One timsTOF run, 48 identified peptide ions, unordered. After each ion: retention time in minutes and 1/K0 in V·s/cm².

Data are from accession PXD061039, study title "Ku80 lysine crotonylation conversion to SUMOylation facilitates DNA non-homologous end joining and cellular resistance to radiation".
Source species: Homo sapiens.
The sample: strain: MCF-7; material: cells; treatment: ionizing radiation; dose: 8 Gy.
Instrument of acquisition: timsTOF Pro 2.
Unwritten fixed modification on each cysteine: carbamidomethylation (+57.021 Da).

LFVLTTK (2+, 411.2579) RT 29.5 min; 1/K0 = 0.784
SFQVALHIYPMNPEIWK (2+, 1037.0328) RT 71.2 min; 1/K0 = 1.246
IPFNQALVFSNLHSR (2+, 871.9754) RT 50.9 min; 1/K0 = 1.169
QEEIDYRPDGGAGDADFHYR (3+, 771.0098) RT 25.5 min; 1/K0 = 0.963
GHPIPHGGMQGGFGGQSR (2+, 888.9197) RT 7.3 min; 1/K0 = 1.087
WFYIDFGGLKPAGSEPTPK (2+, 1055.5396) RT 65.9 min; 1/K0 = 1.227
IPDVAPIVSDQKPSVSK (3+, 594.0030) RT 31.1 min; 1/K0 = 0.901
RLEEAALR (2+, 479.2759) RT 6.4 min; 1/K0 = 0.853
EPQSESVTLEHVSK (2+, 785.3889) RT 10.8 min; 1/K0 = 1.040
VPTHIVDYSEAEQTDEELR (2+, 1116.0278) RT 34.0 min; 1/K0 = 1.234
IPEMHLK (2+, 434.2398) RT 12.0 min; 1/K0 = 0.793
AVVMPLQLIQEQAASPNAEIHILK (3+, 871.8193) RT 77.0 min; 1/K0 = 1.005
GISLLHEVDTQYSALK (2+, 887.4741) RT 47.8 min; 1/K0 = 1.144
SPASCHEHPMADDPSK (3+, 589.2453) RT 3.8 min; 1/K0 = 0.881
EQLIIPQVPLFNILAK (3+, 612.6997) RT 87.1 min; 1/K0 = 0.947
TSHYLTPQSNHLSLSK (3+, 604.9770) RT 14.0 min; 1/K0 = 0.869
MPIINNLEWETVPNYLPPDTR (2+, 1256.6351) RT 77.8 min; 1/K0 = 1.300
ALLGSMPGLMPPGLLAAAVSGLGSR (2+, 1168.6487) RT 88.3 min; 1/K0 = 1.327
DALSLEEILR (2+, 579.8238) RT 66.7 min; 1/K0 = 0.889
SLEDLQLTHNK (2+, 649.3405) RT 18.6 min; 1/K0 = 0.990
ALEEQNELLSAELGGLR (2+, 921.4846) RT 60.6 min; 1/K0 = 1.141
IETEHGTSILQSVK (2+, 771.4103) RT 21.2 min; 1/K0 = 1.055
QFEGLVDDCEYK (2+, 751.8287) RT 32.5 min; 1/K0 = 1.048
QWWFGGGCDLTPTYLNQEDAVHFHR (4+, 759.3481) RT 64.9 min; 1/K0 = 0.956
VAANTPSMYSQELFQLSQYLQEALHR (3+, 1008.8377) RT 86.3 min; 1/K0 = 1.173
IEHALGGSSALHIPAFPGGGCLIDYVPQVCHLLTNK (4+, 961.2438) RT 78.8 min; 1/K0 = 1.123
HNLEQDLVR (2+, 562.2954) RT 13.4 min; 1/K0 = 0.898
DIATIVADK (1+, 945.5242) RT 27.8 min; 1/K0 = 1.193
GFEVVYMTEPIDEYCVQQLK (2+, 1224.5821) RT 72.2 min; 1/K0 = 1.314
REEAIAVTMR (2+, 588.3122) RT 11.2 min; 1/K0 = 0.915
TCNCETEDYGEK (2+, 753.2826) RT 5.6 min; 1/K0 = 1.004
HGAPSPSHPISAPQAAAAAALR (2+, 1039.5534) RT 22.0 min; 1/K0 = 1.204
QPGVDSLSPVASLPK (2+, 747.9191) RT 43.3 min; 1/K0 = 1.036
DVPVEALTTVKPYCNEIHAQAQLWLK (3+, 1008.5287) RT 69.6 min; 1/K0 = 1.111
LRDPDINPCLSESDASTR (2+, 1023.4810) RT 24.0 min; 1/K0 = 1.191
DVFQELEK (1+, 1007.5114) RT 37.6 min; 1/K0 = 1.210
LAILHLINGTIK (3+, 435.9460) RT 53.4 min; 1/K0 = 0.775
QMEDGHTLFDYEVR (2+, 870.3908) RT 37.3 min; 1/K0 = 1.073
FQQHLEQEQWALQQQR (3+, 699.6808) RT 26.7 min; 1/K0 = 0.878
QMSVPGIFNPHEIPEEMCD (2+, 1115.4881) RT 66.8 min; 1/K0 = 1.230
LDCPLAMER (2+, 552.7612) RT 25.0 min; 1/K0 = 0.886
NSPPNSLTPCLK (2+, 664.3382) RT 22.2 min; 1/K0 = 0.954
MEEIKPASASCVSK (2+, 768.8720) RT 9.1 min; 1/K0 = 1.028
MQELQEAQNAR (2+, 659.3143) RT 8.8 min; 1/K0 = 0.950
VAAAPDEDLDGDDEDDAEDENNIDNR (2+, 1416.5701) RT 28.7 min; 1/K0 = 1.273
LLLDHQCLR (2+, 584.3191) RT 19.4 min; 1/K0 = 0.941
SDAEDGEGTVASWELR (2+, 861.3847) RT 38.3 min; 1/K0 = 1.067
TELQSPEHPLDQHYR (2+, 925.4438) RT 12.3 min; 1/K0 = 1.108